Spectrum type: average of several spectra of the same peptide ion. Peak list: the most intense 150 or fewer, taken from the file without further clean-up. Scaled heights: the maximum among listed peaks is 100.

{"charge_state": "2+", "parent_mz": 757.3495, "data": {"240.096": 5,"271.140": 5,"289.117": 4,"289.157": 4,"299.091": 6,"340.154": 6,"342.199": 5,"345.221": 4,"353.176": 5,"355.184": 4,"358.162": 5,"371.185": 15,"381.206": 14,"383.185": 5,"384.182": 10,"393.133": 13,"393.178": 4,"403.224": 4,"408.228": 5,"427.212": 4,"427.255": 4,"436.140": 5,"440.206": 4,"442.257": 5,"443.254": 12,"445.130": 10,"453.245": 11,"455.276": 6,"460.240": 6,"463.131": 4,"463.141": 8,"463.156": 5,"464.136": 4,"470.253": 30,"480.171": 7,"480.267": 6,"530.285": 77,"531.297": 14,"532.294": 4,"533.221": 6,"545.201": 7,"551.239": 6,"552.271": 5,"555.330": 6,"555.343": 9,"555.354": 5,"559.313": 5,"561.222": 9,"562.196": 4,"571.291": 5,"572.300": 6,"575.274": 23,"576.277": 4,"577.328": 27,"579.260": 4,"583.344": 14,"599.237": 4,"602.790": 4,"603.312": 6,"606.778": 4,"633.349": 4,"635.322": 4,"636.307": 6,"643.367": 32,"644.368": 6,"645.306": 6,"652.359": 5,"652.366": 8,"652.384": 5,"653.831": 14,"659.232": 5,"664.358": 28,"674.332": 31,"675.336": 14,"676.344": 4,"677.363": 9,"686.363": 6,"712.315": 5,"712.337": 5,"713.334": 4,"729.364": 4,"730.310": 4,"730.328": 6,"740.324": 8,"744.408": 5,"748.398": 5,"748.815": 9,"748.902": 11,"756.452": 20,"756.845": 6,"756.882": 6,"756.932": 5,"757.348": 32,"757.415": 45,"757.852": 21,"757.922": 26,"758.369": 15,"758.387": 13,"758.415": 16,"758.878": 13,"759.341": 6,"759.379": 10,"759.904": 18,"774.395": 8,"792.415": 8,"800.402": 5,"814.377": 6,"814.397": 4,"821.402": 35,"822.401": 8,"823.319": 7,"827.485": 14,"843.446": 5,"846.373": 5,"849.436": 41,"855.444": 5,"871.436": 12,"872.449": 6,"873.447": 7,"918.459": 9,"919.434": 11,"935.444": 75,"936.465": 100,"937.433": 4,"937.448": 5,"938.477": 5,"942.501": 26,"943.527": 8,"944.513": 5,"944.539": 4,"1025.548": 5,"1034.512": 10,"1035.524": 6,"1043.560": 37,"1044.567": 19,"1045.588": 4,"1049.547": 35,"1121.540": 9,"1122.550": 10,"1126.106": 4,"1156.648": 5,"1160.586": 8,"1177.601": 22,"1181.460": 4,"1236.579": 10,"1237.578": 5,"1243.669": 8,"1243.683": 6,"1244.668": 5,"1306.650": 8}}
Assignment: YNDSVNFVDDGIR - 99%
Molecular formula: C65H96N18O24
Calculated monoisotopic mass: 1512.6845 Da
Share of listed intensity explained: 22%
Bond coverage: 9 of 12
Order not shown by the fragments: Y1-N2, G11-R13
Assigned peaks:
- y3, 345.221
- y4, 460.240
- y5, 575.274
- y6, 674.332
- y7, 821.402
- y8, 935.444
- y9, 1034.512
- y10, 1121.540
- y11, 1236.579
- b3, 393.133
- b4, 480.171
- y10-H2O(2+), 552.271
- b4-NH3, 463.141
- b5-H2O, 561.222
- b5-NH3, 562.196
- b7-NH3, 823.319
- p-NH3(2+), 748.815
- p(2+), 757.348
- b4-NH3 isotope, 464.136
- y5 isotope, 576.277
- y6 isotope, 675.336
- y6 2nd isotope, 676.344
- p(2+) isotope, 757.852
- y7 isotope, 822.401
- y9 isotope, 1035.524
- y10 isotope, 1122.550
- y11 isotope, 1237.578

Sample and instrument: The analysed material came from Zea mays. Which fragmentation method? CID.